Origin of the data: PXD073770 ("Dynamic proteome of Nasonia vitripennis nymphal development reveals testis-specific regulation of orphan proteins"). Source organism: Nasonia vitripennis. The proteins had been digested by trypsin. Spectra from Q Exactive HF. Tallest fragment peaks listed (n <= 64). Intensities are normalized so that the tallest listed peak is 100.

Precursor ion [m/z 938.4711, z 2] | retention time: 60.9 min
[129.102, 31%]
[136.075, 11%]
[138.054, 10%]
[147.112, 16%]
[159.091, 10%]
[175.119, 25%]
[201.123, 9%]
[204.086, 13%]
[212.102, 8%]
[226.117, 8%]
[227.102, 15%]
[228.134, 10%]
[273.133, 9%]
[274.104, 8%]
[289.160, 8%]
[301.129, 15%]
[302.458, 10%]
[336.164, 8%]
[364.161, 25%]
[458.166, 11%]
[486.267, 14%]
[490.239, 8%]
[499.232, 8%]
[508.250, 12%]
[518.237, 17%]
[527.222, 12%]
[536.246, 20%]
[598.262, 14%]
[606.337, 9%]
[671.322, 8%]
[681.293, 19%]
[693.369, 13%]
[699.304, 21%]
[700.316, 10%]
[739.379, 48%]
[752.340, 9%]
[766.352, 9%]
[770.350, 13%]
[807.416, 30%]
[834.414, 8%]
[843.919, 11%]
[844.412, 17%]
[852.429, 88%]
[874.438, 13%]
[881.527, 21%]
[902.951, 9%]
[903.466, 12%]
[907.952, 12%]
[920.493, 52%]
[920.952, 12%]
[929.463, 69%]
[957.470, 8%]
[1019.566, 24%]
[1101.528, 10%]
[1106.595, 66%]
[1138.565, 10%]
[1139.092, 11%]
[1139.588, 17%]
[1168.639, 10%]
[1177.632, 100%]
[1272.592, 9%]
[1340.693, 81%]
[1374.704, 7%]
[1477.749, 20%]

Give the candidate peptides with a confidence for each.
ATPEHYASVLNSGFLNR
Estimated confidence: confident, 99%

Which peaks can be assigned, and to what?
136.075: imm. Y, 175.119: y1, 227.102: internal PE, 228.134: internal LN, 273.133: internal HY-CO, 289.160: y2, 301.129: internal HY, 364.161: internal PEH, 508.250: a5, 518.237: b5-H2O, 527.222: internal PEHY, 536.246: b5, 598.262: internal PEHYA, 606.337: y5, 681.293: b6-H2O, 693.369: y6, 699.304: b6, 739.379: y13++, 752.340: b7-H2O, 770.350: b7, 807.416: y7, 843.919: y15-NH3++, 852.429: y15++, 902.951: y16++, 903.466: y8-NH3, 920.493: y8, 929.463: precursor-H2O++, 1019.566: y9, 1106.595: y10, 1177.632: y11, 1340.693: y12, 1477.749: y13

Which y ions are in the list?
y1, y2, y5, y6, y7, y8, y9, y10, y11, y12, y13, y15 and y16.

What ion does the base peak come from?
The m/z 1177.632 peak is y11, meaning the last 11 residues (ASVLNSGFLNR), charge 1+.

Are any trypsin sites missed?
Missed sites: 0.

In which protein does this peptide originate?
RAP domain-containing protein (A0A7M7H903), residues 373 to 389; number of other genes with the same peptide: 1.